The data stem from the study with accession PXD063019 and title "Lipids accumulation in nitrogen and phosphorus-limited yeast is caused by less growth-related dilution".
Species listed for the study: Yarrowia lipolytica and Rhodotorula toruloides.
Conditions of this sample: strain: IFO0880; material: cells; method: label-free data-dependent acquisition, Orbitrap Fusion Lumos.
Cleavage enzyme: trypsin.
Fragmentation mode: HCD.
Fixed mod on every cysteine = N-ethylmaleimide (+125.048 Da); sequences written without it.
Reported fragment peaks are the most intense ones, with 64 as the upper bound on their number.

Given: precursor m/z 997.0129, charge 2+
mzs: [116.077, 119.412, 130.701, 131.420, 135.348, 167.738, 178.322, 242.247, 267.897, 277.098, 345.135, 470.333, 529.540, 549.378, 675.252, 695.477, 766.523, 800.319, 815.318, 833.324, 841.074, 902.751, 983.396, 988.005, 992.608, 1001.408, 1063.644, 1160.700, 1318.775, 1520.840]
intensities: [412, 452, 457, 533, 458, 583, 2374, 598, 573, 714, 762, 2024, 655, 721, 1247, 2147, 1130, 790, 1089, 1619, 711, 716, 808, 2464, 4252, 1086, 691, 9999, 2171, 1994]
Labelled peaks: 470.333 = y4; 695.477 = y6 +PK; 766.523 = y7 +A; 992.608 = y9 +PE; 1063.644 = y10 +A; 1160.700 = y11 +P; 1318.775 = y13 +GT; 1520.840 = y15 +SD; 345.135 = b4; 675.252 = b7 +QSD; 833.324 = b9 +GT; 1001.408 = b11 +PA; 815.318 = b9-H2O; 983.396 = b11-H2O; 988.005 = precursor-H2O²⁺
Top hit: AADSQSDGTPAPEAPKPIIK
Estimated probability: 0.90
PTMs: none
Formula: C86H141N23O31
Calculated monoisotopic mass: 1992.0164 Da
Intensity explained: 76%
Organism: Rhodotorula toruloides
Observed mass: 1992.011 Da
Order not shown by the fragments: A1-S4, S6-D7, G8-T9, P12-E13, P15-K16, P17-K20